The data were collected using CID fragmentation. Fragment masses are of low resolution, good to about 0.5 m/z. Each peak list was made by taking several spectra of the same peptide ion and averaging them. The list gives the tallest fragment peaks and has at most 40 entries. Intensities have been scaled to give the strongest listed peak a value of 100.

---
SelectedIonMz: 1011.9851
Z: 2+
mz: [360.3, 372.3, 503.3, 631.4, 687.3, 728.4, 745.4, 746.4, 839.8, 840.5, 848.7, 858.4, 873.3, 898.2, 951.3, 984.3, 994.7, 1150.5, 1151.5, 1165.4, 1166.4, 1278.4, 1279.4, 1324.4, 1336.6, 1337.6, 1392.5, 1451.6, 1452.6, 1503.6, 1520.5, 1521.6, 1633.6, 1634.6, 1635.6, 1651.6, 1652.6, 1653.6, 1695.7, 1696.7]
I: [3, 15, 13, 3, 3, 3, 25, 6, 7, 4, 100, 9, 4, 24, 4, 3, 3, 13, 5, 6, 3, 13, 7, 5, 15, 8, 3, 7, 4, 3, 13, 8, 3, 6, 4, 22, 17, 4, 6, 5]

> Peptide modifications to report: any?
No reportable modification.

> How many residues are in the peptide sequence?
Its length is 16 residues.

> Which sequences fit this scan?
IDVPFDWEYINQMPQK
Conf.: 99%

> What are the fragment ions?
m/z 372.3: y3
m/z 503.3: y4
m/z 631.4: y5
m/z 745.4: y6
m/z 858.4: y7
m/z 1150.5: y9
m/z 1336.6: y10
m/z 1451.6: y11
m/z 1695.7: y13
m/z 848.7: y13^2
m/z 898.2: y14^2
m/z 687.3: b6
m/z 873.3: b7
m/z 1165.4: b9
m/z 1278.4: b10
m/z 1392.5: b11
m/z 1520.5: b12
m/z 1651.6: b13
m/z 728.4: y6-NH3
m/z 840.5: y7-H2O
m/z 984.3: b8-H2O
m/z 1503.6: b12-NH3
m/z 1633.6: b13-H2O
m/z 1634.6: b13-NH3
m/z 746.4: y6+i
m/z 1151.5: y9+i
m/z 1166.4: b9+i
m/z 1279.4: b10+i
m/z 1337.6: y10+i
m/z 1452.6: y11+i
m/z 1521.6: b12+i
m/z 1635.6: b13-NH3+i
m/z 1652.6: b13+i
m/z 1696.7: y13+i

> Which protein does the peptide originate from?
Apolipoprotein B (APOB, P11682), residues 360 to 375.